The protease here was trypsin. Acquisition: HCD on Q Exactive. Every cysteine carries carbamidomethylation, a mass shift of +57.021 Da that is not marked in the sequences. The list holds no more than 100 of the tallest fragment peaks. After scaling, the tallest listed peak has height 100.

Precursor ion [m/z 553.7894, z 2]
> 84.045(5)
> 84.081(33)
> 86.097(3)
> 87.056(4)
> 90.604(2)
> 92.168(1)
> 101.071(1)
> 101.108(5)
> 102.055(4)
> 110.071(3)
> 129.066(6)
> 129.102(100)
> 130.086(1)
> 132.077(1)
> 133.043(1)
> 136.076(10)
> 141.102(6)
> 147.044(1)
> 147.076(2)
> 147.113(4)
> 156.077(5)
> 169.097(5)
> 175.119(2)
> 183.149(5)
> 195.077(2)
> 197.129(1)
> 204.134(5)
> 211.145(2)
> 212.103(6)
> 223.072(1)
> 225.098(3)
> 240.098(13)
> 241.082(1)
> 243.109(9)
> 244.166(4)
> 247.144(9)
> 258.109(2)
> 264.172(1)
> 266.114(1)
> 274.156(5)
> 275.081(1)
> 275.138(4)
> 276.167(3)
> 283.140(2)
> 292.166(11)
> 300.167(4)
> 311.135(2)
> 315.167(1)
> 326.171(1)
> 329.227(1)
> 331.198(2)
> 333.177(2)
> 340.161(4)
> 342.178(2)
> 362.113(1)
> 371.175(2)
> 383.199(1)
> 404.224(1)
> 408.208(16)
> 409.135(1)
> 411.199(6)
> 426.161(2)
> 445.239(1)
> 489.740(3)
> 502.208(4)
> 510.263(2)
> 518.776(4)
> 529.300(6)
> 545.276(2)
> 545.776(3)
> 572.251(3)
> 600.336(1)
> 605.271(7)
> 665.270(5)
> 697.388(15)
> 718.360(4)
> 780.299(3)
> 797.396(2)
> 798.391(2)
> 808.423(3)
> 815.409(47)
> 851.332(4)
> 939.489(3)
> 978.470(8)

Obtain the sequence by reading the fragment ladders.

The uncharged mass of the precursor at m/z 553.7894 (2+) is 1105.564 Da.

y-ion ladder, read starting at the C-terminus, from H2O plus a proton (19.018):
y1 147.113: +128.095 = K
y2 244.166: +97.053 = P
y3 331.198: +87.032 = S
y4 445.239: +114.041 = N
y5 605.271: +160.032 = C(+57.02)
y6 718.360: +113.089 = L/I
y7 815.409: +97.049 = P
y8 978.470: +163.061 = Y
MH+ minus the last y ion: 128.10 = K

The sequence assigned to this spectrum is KYPICNSPK, and its computed mass is 1105.559 Da. The ladders do not distinguish L from I.

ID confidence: 0.99
Ion assignments:
  84.081 K-NH3 immonium
  86.097 L/I immonium
  87.056 N immonium
  101.108 a1
  129.102 y1-H2O
  130.086 y1-NH3
  133.043 C(cam) immonium
  136.076 Y immonium
  147.113 y1
  244.166 y2
  264.172 a2
  274.156 b2-H2O
  275.138 b2-NH3
  292.166 b2
  331.198 y3
  362.113 internal-CNS
  371.175 internal-PIC
  408.208 y7²⁺
  445.239 y4
  489.740 y8²⁺
  545.276 precursor-NH3²⁺
  572.251 internal-PICNS
  605.271 y5
  718.360 y6
  797.396 y7-H2O
  815.409 y7
  978.470 y8
Likely co-fragmented peptide: APNQPAPVEGK [z=2] - b2 169.097, y2 204.134, b3 283.140, y3 333.177, b4 411.199, y5 529.300, y6 600.336, y7 697.388, y9 939.489